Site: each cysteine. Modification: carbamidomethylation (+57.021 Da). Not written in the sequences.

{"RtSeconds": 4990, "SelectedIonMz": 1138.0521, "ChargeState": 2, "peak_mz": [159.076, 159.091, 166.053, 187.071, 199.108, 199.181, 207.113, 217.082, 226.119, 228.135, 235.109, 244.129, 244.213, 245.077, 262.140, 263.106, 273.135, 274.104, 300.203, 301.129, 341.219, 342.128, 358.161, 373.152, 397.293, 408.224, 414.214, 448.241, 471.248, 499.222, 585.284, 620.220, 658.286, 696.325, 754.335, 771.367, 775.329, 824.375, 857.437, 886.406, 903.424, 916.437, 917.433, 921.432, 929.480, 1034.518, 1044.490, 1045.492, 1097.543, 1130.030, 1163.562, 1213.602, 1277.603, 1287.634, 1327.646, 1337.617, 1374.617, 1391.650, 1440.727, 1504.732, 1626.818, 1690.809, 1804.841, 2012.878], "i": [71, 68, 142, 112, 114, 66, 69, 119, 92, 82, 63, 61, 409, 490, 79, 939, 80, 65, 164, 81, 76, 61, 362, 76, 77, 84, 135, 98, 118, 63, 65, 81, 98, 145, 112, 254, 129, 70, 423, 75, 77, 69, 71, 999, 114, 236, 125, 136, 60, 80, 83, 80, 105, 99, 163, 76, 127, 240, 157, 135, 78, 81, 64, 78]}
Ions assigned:
  262.140 y2 +DK
  448.241 y4 +SV
  696.325 y6 +TM(ox)
  824.375 y7 +Q
  921.432 y8 +P
  1034.518 y9 +L
  1163.562 y10 +E
  1277.603 y11 +N
  1391.650 y12 +N
  1504.732 y13 +L
  1690.809 y14 +W
  1804.841 y15 +N
  245.077 b2 +DE
  358.161 b3 +L
  471.248 b4 +I
  585.284 b5 +N
  771.367 b6 +W
  244.129 y2-H2O
  857.437 y8-CH4SO
  903.424 y8-H2O
  1213.602 y11-CH4SO
  1327.646 y12-CH4SO
  1374.617 y12-NH3
  1440.727 y13-CH4SO
  1626.818 y14-CH4SO
  754.335 b6-NH3
  217.082 a2
  226.119 PQ internal
  228.135 IN internal
  273.135 NW-CO internal
  301.129 NW internal
  341.219 LIN internal
  414.214 INW internal
  159.091 imm W
Hits:
1. DELINWLNNELPQTM(ox)SVDK (prob. 99%)
Theoretical neutral mass: 2274.0838 Da | Mass error: +2.6 ppm | Explained intensity: 59% | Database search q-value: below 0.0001 | Protein: Leucine-rich repeat containing protein (EHI_177990, C4M553) | Protein positions: 838-856 | Taxon: Entamoeba histolytica

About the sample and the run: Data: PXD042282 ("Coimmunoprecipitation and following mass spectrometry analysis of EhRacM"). The sample comes from Entamoeba histolytica HM-1:IMSS. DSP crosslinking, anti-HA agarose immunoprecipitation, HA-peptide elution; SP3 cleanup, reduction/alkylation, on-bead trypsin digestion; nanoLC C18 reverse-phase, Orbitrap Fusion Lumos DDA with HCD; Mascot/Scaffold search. Conditions of this sample: strain: HM-1:IMSS; material: trophozoites; genotype: HA-EhRacM overexpression; treatment: DSP crosslinking; medium: BIS medium; extract: anti-HA co-immunoprecipitation eluate. Protease used: trypsin. The data come from Orbitrap Fusion Lumos.